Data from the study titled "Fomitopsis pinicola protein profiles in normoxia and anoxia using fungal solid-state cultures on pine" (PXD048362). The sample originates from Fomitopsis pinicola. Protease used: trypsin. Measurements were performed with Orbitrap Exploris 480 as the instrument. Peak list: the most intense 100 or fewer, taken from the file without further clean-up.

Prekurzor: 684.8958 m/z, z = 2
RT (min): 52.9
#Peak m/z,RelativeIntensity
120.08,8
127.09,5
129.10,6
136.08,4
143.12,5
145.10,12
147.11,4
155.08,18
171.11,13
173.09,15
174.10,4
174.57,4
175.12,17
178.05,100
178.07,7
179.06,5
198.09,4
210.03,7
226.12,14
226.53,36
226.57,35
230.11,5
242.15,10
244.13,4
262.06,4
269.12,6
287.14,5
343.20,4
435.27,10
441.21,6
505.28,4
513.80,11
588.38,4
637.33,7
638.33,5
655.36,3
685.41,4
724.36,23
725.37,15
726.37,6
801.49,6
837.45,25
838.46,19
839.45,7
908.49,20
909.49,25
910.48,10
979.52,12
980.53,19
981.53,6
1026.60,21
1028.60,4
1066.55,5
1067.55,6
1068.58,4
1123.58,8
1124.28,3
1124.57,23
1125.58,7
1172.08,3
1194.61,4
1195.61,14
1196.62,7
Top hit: VAATPQNVTNLIK
Conf.: 0.90
Alternatives: none
PTMs: none
Elemental formula: C60H105N17O19
Precursor error: -0.2 ppm
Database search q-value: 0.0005
Protein match: NAD(P) transhydrogenase, mitochondrial (FOMPIDRAFT_125008, S8ELV9)
Measured neutral mass: 1367.777 Da
Peak assignments: y9 (1026.60), b2 (171.11), y9^2 (513.80), b3 (242.15), y1-18 (129.10), y7 (801.49), a2 (143.12), y9-17^2 (505.28), y1 (147.11), y5 (588.38), b4 (343.20)
Probably mixed in: ATAGSAALSSDFIR, charge 2, m/z 683.85; its peaks: b2 (173.09), y1 (175.12), y3 (435.27), y5 (637.33), y6 (724.36), y7 (837.45), y8 (908.49), y9 (979.52), y11 (1123.58), y12 (1194.61)